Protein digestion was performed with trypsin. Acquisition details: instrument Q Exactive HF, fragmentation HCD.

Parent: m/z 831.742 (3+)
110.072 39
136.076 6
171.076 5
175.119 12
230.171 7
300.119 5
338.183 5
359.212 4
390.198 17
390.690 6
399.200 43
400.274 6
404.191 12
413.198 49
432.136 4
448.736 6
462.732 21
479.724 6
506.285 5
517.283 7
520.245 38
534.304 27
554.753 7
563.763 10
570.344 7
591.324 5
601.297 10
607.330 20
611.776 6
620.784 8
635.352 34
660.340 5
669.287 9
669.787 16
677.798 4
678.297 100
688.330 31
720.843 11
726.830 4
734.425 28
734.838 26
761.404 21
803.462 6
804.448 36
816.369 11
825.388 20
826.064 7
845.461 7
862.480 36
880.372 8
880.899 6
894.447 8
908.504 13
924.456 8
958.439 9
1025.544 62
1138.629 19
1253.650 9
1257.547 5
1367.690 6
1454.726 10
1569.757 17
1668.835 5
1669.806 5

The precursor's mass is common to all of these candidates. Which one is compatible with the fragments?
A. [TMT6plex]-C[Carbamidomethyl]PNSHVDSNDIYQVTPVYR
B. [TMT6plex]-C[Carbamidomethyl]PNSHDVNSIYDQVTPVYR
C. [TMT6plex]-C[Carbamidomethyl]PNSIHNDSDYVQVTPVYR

A, sequence [TMT6plex]-C[Carbamidomethyl]PNSHVDSNDIYQVTPVYR. Totals of matched b and y ions: 26 for A, 17 for B and 10 for C.

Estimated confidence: 99%
Ion assignments: 110.072: H immonium | 136.076: Y immonium | 175.119: y1 | 230.171: intact tag | 338.183: y2 | 390.198: b1 | 404.191: b5-H2O 2+ | 413.198: b5 2+ | 432.136: internal-DSND | 462.732: b6 2+ | 517.283: y4-NH3 | 520.245: b7 2+ | 534.304: y4 | 554.753: b8-H2O 2+ | 563.763: b8 2+ | 601.297: b3 | 611.776: b9-H2O 2+ | 620.784: b9 2+ | 635.352: y5 | 669.287: b10-H2O 2+ | 669.787: b10-NH3 2+ | 678.297: b10 2+ | 688.330: b4 | 734.425: y6 | 734.838: b11 2+ | 816.369: b12 2+ | 825.388: b5 | 826.064: p-NH3 3+ | 845.461: y7-NH3 | 862.480: y7 | 894.447: y15-H2O 2+ | 924.456: b6 | 1025.544: y8 | 1138.629: y9 | 1253.650: y10 | 1367.690: y11 | 1454.726: y12 | 1569.757: y13 | 1668.835: y14